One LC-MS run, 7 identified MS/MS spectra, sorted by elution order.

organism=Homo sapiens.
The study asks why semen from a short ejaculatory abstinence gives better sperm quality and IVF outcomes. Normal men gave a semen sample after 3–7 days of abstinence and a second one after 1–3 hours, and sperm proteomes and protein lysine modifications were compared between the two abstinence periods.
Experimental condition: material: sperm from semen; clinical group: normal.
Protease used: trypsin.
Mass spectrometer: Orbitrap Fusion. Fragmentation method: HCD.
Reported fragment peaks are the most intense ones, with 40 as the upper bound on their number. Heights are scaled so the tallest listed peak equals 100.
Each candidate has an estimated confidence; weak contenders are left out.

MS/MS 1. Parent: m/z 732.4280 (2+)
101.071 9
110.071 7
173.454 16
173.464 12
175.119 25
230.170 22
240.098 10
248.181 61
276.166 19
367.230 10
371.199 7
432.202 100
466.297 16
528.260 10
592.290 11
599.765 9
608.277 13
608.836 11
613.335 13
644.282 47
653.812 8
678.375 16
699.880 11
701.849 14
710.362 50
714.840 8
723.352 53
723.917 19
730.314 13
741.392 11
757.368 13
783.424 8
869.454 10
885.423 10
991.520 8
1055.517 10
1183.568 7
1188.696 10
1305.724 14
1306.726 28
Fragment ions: 175.119 [y1+ +R], 276.166 [y2+ +T], 1188.696 [b6+], 723.917 [p-NH3++], 230.170 [tag ion]
Peptide: (tmt)-K(tmt)TLEEETR (probable)
Share of listed intensity explained: 13%; Backbone bonds with an ion: 2 of 7; Organism: Homo sapiens
Probable second peptide in the scan: (tmt)-HVM(ox)QQGEQQQIPDPC(cam)R, 3+, precursor 732.69. Ions: 432.202 [y3+], 466.297 [b2+], 613.335 [b3+], 644.282 [y5+], 741.392 [b4+], 757.368 [y6+], 869.454 [b5+], 885.423 [y7+], 1055.517 [b7+], 1183.568 [b8+]

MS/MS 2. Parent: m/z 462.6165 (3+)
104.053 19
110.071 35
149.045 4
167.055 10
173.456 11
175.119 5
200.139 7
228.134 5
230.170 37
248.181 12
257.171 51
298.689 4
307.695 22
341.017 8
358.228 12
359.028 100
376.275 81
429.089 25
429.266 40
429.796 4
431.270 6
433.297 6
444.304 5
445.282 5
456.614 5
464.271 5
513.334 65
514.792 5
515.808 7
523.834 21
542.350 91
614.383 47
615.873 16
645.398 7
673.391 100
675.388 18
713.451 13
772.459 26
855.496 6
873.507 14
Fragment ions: 376.275 [y1+ +K(tmt)], 513.334 [y2+ +H], 257.171 [y2++], 614.383 [y3+ +T], 307.695 [y3++], 713.451 [y4+ +V], 358.228 [b1+ +(tmt)-Q], 429.266 [b2+ +A], 542.350 [b3+ +L], 673.391 [b4+ +M], 772.459 [b5+ +V], 873.507 [b6+ +T], 298.689 [y3-H2O++], 855.496 [b6-H2O+], 645.398 [a4+], 456.614 [p-H2O+++], 104.053 [imm. M], 110.071 [imm. H], 230.170 [tag ion]
Peptide: (tmt)-QALMVTHK(tmt) (secure)
Share of listed intensity explained: 70%; Backbone bonds with an ion: 7 of 7; Organism: Homo sapiens

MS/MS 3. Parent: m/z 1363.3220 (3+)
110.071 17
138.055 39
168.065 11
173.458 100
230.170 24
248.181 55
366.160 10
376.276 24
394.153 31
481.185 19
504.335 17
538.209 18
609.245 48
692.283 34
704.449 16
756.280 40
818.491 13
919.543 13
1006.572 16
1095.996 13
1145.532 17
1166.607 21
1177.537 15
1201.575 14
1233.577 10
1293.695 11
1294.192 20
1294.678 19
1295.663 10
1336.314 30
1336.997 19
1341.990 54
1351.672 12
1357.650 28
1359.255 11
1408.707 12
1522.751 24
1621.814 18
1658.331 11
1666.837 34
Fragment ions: 376.276 [y1+ +K(tmt)], 504.335 [y2+ +Q], 704.449 [y4+ +SL], 818.491 [y5+ +N], 919.543 [y6+ +T], 1006.572 [y7+ +S], 1166.607 [y8+ +C(cam)], 1294.678 [y9+ +Q], 1408.707 [y10+ +N], 1522.751 [y11+ +N], 1621.814 [y12+ +V], 1177.537 [b19++], 1357.650 [p-NH3+++], 110.071 [imm. H], 230.170 [tag ion]
Peptide: (tmt)-C(cam)IHSGAMPQNYQDSLGHEVIVNNQC(cam)STNSLQK(tmt) (probable)
Share of listed intensity explained: 29%; Backbone bonds with an ion: 12 of 31; Organism: Homo sapiens

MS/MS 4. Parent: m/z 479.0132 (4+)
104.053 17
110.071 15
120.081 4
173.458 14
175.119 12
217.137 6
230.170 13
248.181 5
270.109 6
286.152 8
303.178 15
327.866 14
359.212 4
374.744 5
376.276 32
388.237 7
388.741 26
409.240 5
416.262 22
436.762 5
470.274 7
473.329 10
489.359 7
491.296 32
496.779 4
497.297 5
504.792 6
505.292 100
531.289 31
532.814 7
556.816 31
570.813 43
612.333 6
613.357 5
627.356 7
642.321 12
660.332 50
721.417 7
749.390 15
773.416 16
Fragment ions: 175.119 [y1+ +R], 303.178 [y2+ +Q], 416.262 [y3+ +I], 531.289 [y4+ +D], 660.332 [y5+ +E], 773.416 [y6+ +I], 359.212 [b1+ +(tmt)-E], 388.237 [b4++ +LFR], 436.762 [b5++ +P], 505.292 [b6++ +H], 570.813 [b7++ +M], 627.356 [b8++ +I], 749.390 [b10++ +ED], 286.152 [y2-NH3+], 642.321 [y5-H2O+], 496.779 [b6-NH3++], 104.053 [imm. M], 110.071 [imm. H], 120.081 [imm. F], 230.170 [tag ion]
Peptide: (tmt)-ELFRPHMIEDIQR (secure)
Share of listed intensity explained: 63%; Backbone bonds with an ion: 10 of 12; Organism: Homo sapiens

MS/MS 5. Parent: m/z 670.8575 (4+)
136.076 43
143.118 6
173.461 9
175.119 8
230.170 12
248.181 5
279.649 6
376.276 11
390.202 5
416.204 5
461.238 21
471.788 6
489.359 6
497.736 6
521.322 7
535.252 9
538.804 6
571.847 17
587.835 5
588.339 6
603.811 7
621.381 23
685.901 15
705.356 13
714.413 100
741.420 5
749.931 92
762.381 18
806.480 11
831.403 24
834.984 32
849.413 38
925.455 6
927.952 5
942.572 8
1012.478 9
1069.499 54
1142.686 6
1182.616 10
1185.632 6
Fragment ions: 175.119 [y1+ +R], 942.572 [y6+], 471.788 [y6++], 521.322 [y7++ +V], 1142.686 [y8+ +T], 571.847 [y8++], 621.381 [y9++ +V], 685.901 [y10++ +E], 714.413 [y11++ +G], 749.931 [y12++ +A], 806.480 [y13++ +I], 834.984 [y14++ +G], 390.202 [b1+ +(tmt)-C(cam)], 461.238 [b2+ +A], 705.356 [b4+ +PF], 762.381 [b5+ +G], 849.413 [b6+ +S], 1012.478 [b7+ +Y], 1069.499 [b8+ +G], 741.420 [y12-NH3++], 831.403 [b6-H2O+], 136.076 [imm. Y], 230.170 [tag ion]
Peptide: (tmt)-C(cam)APFGSYGIAGEVTVTTAHK(tmt)R (probable)
Share of listed intensity explained: 83%; Backbone bonds with an ion: 15 of 20

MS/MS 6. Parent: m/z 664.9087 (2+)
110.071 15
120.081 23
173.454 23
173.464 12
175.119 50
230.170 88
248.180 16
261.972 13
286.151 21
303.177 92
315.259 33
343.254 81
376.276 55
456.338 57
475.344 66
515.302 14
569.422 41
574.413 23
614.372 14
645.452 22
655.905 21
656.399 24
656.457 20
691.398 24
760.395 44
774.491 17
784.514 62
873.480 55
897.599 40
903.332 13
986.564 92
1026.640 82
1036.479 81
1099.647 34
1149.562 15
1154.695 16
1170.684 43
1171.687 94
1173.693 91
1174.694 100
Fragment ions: 175.119 [y1+ +R], 303.177 [y2+ +Q], 760.395 [y6+], 873.480 [y7+ +L], 986.564 [y8+ +L], 343.254 [b1+ +(tmt)-L], 456.338 [b2+ +L], 569.422 [b3+ +L], 656.457 [b4+ +S], 784.514 [b5+ +Q], 897.599 [b6+ +L], 1026.640 [b7+ +E], 1154.695 [b8+ +Q], 286.151 [y2-NH3+], 315.259 [a1+], 655.905 [p-H2O++], 656.399 [p-NH3++], 230.170 [tag ion]
Peptide: (tmt)-LLLSQLEQR (secure)
Share of listed intensity explained: 53%; Backbone bonds with an ion: 8 of 8; Organism: Homo sapiens

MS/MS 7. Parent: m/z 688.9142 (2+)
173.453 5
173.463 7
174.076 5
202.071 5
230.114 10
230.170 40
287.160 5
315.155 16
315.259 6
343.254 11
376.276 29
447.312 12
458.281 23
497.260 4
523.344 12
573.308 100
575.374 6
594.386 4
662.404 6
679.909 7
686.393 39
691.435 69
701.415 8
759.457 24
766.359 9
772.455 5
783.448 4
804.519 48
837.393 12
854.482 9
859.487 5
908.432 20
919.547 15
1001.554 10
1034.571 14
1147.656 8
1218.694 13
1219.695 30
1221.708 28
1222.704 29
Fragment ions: 376.276 [y1+ +K(tmt)], 523.344 [y2+ +F], 594.386 [y3+ +A], 691.435 [y4+ +P], 804.519 [y5+ +L], 919.547 [y6+ +D], 1034.571 [y7+ +D], 343.254 [b1+ +(tmt)-L], 458.281 [b2+ +D], 573.308 [b3+ +D], 686.393 [b4+ +L], 783.448 [b5+ +P], 854.482 [b6+ +A], 1001.554 [b7+ +F], 315.259 [a1+], 679.909 [p-H2O++], 230.170 [tag ion]
Peptide: (tmt)-LDDLPAFK(tmt) (secure)
Share of listed intensity explained: 62%; Backbone bonds with an ion: 7 of 7; Organism: Homo sapiens